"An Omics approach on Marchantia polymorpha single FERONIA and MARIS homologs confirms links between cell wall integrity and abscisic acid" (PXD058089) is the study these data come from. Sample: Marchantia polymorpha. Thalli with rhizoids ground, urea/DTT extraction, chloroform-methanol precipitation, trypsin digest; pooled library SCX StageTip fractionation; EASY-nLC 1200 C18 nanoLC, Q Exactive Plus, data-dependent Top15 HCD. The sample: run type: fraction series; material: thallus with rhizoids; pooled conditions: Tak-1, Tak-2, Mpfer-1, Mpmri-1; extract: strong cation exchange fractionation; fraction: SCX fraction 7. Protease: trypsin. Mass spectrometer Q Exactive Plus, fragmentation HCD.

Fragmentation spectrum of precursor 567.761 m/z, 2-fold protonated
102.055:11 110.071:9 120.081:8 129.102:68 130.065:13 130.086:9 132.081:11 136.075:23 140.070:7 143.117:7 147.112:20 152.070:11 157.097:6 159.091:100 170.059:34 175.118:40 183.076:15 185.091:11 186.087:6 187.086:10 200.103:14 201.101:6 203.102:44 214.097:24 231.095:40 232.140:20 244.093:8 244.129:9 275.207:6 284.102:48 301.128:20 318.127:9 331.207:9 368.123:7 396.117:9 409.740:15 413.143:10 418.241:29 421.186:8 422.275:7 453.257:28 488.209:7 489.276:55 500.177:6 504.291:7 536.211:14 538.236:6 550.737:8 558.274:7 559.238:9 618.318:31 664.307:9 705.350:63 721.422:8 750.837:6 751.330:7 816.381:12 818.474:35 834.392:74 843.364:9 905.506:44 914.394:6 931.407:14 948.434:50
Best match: WNESEASVGR
Match confidence: 0.99
Modified residues: none
Elemental formula: C47H71N15O18
Monoisotopic mass: 1133.5102 Da
Intensity explained: 54%
Bonds covered: 9 of 9
Residues the ladder does not order: none
Ions assigned:
102.055:11[imm(E)] 110.071:9[unknown] 120.081:8[unknown] 129.102:68[int(VG-CO)] 130.065:13[unknown] 130.086:9[unknown] 132.081:11[unknown] 136.075:23[unknown] 140.070:7[unknown] 143.117:7[unknown] 147.112:20[unknown] 152.070:11[unknown] 157.097:6[int(VG)] 159.091:100[imm(W)] 170.059:34[unknown] 175.118:40[y1] 183.076:15[unknown] 185.091:11[unknown] 186.087:6[unknown] 187.086:10[unknown] 200.103:14[unknown] 201.101:6[unknown] 203.102:44[unknown] 214.097:24[unknown] 231.095:40[unknown] 232.140:20[y2] 244.093:8[int(NE)] 244.129:9[int(SVG)] 275.207:6[unknown] 284.102:48[b2-NH3] 301.128:20[b2] 318.127:9[unknown] 331.207:9[y3] 368.123:7[unknown] 396.117:9[unknown] 409.740:15[unknown] 413.143:10[b3-NH3] 418.241:29[y4] 421.186:8[unknown] 422.275:7[unknown] 453.257:28[unknown] 488.209:7[unknown] 489.276:55[y5] 500.177:6[b4-NH3] 504.291:7[unknown] 536.211:14[unknown] 538.236:6[unknown] 550.737:8[unknown] 558.274:7[unknown] 559.238:9[unknown] 618.318:31[y6] 664.307:9[unknown] 705.350:63[y7] 721.422:8[unknown] 750.837:6[unknown] 751.330:7[unknown] 816.381:12[y8-H2O] 818.474:35[unknown] 834.392:74[y8] 843.364:9[unknown] 905.506:44[unknown] 914.394:6[unknown] 931.407:14[y9-NH3] 948.434:50[y9]
Likely co-fragmented peptide: TESPAEVFKK, 2+, precursor 568.30. Ions: y1 147.112, b2 231.095, y2 275.207, b3 318.127, y3 422.275, y6 721.422, y7 818.474, y8 905.506